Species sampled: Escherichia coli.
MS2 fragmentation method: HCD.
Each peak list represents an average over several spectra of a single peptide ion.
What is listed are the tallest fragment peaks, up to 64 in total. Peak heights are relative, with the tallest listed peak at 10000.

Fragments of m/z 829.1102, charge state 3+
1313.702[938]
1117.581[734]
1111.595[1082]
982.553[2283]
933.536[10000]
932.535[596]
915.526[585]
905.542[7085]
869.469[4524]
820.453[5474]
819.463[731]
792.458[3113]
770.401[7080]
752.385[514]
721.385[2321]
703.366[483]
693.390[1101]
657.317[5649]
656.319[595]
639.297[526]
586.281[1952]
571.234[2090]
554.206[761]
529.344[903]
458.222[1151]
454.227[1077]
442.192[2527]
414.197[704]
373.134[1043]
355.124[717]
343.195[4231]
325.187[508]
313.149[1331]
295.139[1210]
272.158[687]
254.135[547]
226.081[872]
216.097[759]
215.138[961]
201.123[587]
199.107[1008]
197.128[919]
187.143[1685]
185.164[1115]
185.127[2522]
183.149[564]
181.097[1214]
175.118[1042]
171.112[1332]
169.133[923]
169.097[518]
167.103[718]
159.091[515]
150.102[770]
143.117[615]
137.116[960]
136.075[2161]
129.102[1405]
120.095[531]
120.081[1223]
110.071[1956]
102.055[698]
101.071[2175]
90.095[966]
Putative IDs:
1) EGTR(+10)PAVVIPTNEELVIAQDASR(+10) [secure, 99%]
Mods: a heavy SILAC label on R4 and a heavy SILAC label on R23
Molecular formula: C93[13C]12H177N23[15N]8O37
Backbone bonds with an ion: 14 of 22
From protein: Acetate kinase (ackA, P0A6A3)
Protein's organism: Escherichia coli
Peak labels:
1313.702[938] [?]
1117.581[734] [?]
1111.595[1082] [y10]
982.553[2283] [y9]
933.536[10000] [b9]
932.535[596] [?]
915.526[585] [b9-H2O]
905.542[7085] [a9]
869.469[4524] [y8]
820.453[5474] [b8]
819.463[731] [?]
792.458[3113] [a8]
770.401[7080] [y7]
752.385[514] [b14(2+)]
721.385[2321] [b7]
703.366[483] [?]
693.390[1101] [a7]
657.317[5649] [y6]
656.319[595] [?]
639.297[526] [?]
586.281[1952] [y5]
571.234[2090] [internal PTNEE]
554.206[761] [?]
529.344[903] [?]
458.222[1151] [y4]
454.227[1077] [b4]
442.192[2527] [internal PTNE]
414.197[704] [?]
373.134[1043] [internal NEE]
355.124[717] [internal NEE-H2O]
343.195[4231] [y3]
325.187[508] [y3-H2O]
313.149[1331] [internal PTN]
295.139[1210] [internal PTN-H2O]
272.158[687] [y2]
254.135[547] [?]
226.081[872] [?]
216.097[759] [internal TN]
215.138[961] [?]
201.123[587] [?]
199.107[1008] [internal PT]
197.128[919] [?]
187.143[1685] [?]
185.164[1115] [?]
185.127[2522] [y1]
183.149[564] [?]
181.097[1214] [internal PT-H2O]
175.118[1042] [?]
171.112[1332] [internal AV]
169.133[923] [?]
169.097[518] [internal PA]
167.103[718] [?]
159.091[515] [?]
150.102[770] [?]
143.117[615] [internal AV-CO]
137.116[960] [?]
136.075[2161] [?]
129.102[1405] [?]
120.095[531] [?]
120.081[1223] [?]
110.071[1956] [?]
102.055[698] [a1]
101.071[2175] [imm(Q)]
90.095[966] [?]